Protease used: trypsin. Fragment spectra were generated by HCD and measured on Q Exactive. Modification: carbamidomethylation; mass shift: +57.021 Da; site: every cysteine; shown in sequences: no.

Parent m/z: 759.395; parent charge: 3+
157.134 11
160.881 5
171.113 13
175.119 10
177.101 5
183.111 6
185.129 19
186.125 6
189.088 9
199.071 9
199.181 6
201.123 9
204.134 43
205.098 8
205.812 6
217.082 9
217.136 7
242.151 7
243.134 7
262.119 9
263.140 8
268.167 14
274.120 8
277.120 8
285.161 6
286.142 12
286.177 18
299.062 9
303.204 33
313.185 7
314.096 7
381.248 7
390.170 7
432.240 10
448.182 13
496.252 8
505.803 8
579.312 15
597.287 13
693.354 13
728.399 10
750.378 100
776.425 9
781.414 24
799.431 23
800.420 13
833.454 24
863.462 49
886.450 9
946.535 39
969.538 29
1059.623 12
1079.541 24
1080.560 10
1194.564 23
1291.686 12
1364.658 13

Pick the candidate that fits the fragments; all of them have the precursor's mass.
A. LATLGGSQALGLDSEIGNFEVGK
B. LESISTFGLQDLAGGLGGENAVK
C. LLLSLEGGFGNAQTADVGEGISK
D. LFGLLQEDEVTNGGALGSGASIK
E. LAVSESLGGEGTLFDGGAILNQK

A, which is LATLGGSQALGLDSEIGNFEVGK. The counts of b and y ions that match are 15 for A, 1 for B, 0 for C, 0 for D and 1 for E.

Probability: 99%
Fragment matches: 157.13: a2, 171.11: int(LG), 185.13: b2, 186.13: y2-H2O, 189.09: int(SE-CO), 199.07: int(SE-H2O), 204.13: y2, 217.08: int(SE), 242.15: int(ALG), 243.13: int(EI), 262.12: int(NF), 268.17: b3-H2O, 277.12: int(FE), 286.14: int(GLD), 286.18: b3, 303.20: y3, 313.19: int(QAL), 381.25: b4-H2O, 432.24: y4, 448.18: int(GNFE), 579.31: y5, 693.35: y6, 728.40: b8, 750.38: y7, 781.41: b9-H2O, 799.43: b9, 863.46: y8, 969.54: b11, 1079.54: y10, 1194.56: y11, 1364.66: y13